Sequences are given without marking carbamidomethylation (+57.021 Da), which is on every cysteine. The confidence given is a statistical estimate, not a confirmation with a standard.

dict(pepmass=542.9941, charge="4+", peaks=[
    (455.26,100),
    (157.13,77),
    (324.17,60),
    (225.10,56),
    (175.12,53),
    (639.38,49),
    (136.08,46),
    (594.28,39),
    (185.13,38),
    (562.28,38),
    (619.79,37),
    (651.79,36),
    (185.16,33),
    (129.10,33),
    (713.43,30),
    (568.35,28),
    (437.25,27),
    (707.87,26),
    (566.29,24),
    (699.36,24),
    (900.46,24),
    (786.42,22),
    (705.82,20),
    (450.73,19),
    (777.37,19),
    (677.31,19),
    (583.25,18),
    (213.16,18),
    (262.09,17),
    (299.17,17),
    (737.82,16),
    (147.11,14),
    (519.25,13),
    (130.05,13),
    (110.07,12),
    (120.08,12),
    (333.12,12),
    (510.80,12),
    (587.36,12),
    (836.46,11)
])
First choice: SHVLEEGDDGDRLYSSM[+15.9949]SR (confidence 99%)
PTMs: oxidation on M17
Elemental formula: C87H137N27O36S
Error: +1.5 ppm
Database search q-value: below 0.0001
Organism: Homo sapiens
Order not fixed by the main ion series: S1-H2, G7-D8, G10-Y14, S15-S18
Identified fragments:
| m/z | ion |
|---|---|
| 110.07 | immonium H |
| 136.08 | immonium Y |
| 175.12 | y1 |
| 225.10 | b2 |
| 324.17 | b3 |
| 437.25 | b4 |
| 519.25 | y5-CH4SO |
| 562.28 | y10-CH4SO++ |
| 566.29 | b5 |
| 583.25 | y5 |
| 594.28 | y10++ |
| 619.79 | y11-CH4SO++ |
| 651.79 | y11++ |
| 705.82 | y13-CH4SO++ |
| 737.82 | y13++ |

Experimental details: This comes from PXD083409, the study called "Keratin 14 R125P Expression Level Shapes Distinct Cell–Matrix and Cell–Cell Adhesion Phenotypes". Material from Homo sapiens was analysed. The study asks how the expression level of the dominant keratin 14 R125P mutation, which causes epidermolysis bullosa simplex, reshapes the adhesome and matrisome. Integrin adhesion complexes were isolated from isogenic human keratinocyte lines expressing defined ratios of wild-type and mutant K14 and quantified by label-free spectral-count proteomics. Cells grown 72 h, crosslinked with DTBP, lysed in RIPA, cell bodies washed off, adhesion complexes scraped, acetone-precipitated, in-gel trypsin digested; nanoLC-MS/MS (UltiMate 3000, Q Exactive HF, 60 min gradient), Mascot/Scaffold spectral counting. Sample conditions: material: integrin adhesion complexes from keratinocytes; time: 72 h culture; extract: DTBP-crosslinked integrin adhesion complex isolation, in-gel trypsin digestion. The peptides come from proteins digested with trypsin. Spectrometer: Q Exactive HF.